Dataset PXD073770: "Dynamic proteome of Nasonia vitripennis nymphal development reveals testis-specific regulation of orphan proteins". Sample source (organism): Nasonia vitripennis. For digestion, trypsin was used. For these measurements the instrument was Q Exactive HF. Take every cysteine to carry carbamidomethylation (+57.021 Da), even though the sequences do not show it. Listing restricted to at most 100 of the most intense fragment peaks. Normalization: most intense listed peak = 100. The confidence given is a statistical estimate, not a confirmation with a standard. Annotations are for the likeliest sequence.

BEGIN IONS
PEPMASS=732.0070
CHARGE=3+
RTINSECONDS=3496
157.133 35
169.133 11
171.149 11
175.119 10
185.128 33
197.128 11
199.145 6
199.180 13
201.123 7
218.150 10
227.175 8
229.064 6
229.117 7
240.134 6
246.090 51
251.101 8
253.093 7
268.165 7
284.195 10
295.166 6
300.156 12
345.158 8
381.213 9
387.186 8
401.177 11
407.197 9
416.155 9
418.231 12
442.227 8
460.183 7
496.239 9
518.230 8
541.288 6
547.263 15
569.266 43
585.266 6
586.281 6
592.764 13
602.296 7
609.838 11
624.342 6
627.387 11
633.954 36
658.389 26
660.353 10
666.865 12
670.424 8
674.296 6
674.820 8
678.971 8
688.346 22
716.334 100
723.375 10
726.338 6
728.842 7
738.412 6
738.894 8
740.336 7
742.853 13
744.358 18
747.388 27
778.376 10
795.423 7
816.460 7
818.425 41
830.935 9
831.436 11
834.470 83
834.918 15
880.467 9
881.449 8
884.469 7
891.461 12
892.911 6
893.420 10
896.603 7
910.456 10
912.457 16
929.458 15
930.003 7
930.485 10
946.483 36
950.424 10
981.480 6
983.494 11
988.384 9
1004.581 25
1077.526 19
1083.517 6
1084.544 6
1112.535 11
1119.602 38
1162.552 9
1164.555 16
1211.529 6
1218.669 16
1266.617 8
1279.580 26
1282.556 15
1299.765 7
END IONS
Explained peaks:
295.166 → y2 +YI
1211.529 → y9
1282.556 → y10 +A
401.177 → b3 +RDE
569.266 → b5 +PA
716.334 → b6 +F
407.197 → b7^2 +P
912.457 → b8 +V
983.494 → b9 +A
1112.535 → b10 +E
742.853 → b13^2 +KED
892.911 → b15^2 +YH
950.424 → b16^2 +D
1084.544 → a10
893.420 → b15^2 13C
Shortlist: {"RDEPAFPVAEKEDYHDYI": 0.99}
Modified residues: none
Mass error: -1.0 ppm
Matched intensity: 19%
Cleavages seen: 10 of 17
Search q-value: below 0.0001
Protein: Short-chain dehydrogenase (A0A7M7M295)
Location: 272-289
Precursor neutral mass: 2192.999 Da
Apparently also in the isolation window: ALDSMQASLEAEAK (2+, m/z 732.35): b2 185.128, y2 218.150, b3 300.156, b4 387.186, y4 418.231, b5 518.230, y6 660.353, y7 747.388, y8 818.425, y9 946.483, y10 1077.526, y11 1164.555, y12 1279.580